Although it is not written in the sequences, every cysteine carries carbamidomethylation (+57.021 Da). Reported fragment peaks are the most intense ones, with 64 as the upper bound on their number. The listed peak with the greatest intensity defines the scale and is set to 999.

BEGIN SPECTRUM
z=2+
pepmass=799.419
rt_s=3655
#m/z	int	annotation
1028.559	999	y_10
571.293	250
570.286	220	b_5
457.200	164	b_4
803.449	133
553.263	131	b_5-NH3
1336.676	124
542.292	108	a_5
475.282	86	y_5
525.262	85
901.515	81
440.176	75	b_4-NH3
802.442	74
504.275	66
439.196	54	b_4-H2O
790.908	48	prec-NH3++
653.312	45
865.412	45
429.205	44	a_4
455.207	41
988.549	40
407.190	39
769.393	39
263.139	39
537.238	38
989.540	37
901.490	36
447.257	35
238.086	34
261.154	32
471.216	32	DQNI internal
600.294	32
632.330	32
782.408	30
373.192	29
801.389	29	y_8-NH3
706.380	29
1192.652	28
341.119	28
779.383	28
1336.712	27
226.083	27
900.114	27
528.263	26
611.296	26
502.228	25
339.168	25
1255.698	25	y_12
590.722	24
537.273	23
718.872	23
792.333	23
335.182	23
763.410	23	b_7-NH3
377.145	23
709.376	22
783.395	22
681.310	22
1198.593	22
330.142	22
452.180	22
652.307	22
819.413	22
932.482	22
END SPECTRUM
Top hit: VDQNIPIEDVAGTVK
Assignment confidence: 90%
PTMs: none | Formula: C69H116N18O25 | Matched intensity: 50% | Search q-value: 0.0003 | Residues the ladder does not order: V1-Q3, P6-V10, A11-K15
Probably mixed in: YVGSGFSVGLQGSVNK, 2+, precursor 799.91. Ions: 261.154 = y_2; 263.139 = b_2; 407.190 = b_4; 447.257 = y_4; 504.275 = y_5; 632.330 = y_6; 802.442 = y_8; 1336.676 = y_14

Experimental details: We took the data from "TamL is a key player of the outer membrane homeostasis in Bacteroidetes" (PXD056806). organism=Flavobacterium johnsoniae. Sample details: medium: CYE medium. Peptides were generated by digestion with trypsin. Instrument used: timsTOF Pro.